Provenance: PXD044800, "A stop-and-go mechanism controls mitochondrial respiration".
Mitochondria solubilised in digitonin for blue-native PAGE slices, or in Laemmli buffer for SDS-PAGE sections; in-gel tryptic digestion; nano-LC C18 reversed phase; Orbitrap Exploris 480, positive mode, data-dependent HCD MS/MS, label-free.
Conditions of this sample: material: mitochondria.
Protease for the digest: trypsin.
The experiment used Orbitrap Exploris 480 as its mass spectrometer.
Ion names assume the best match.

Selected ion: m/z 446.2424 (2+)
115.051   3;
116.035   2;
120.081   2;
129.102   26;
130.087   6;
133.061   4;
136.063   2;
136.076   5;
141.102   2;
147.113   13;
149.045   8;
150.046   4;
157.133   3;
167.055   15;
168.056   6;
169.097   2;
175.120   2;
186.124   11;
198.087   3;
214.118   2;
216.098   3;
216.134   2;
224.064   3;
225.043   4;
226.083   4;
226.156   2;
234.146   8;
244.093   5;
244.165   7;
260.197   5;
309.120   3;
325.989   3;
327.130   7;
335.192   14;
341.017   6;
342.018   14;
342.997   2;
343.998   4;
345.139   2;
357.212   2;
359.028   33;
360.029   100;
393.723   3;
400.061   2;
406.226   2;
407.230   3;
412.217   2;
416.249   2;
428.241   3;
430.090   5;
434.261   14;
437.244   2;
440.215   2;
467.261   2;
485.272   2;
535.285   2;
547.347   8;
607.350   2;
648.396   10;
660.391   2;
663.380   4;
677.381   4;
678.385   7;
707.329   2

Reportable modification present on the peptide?
Yes, list formylation on the N-terminus.

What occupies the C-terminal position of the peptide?
Lysine, written K.

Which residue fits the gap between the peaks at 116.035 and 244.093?
The residue matching the gap of 128.058 is glutamine (Q), residue mass 128.059.

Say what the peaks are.
b1 116.04 | y1-H2O 129.10 | y1-NH3 130.09 | y1 147.11 | a2 216.10 | y2-H2O 216.13 | b2-H2O 226.08 | y2 234.15 | b2 244.09 | b3-H2O 327.13 | y3 335.19 | b3 345.14 | y4-H2O 416.25 | y4 434.26 | prec-H2O²⁺ 437.24 | b4-H2O 440.22 | y5 547.35 | y6 648.40

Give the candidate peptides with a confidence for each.
(+27.99)-SQTIVTSK
Chance of being right: 0.90

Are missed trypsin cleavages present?
Missed cleavages: none.

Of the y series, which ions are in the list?
y1, y2, y3, y4, y5 and y6.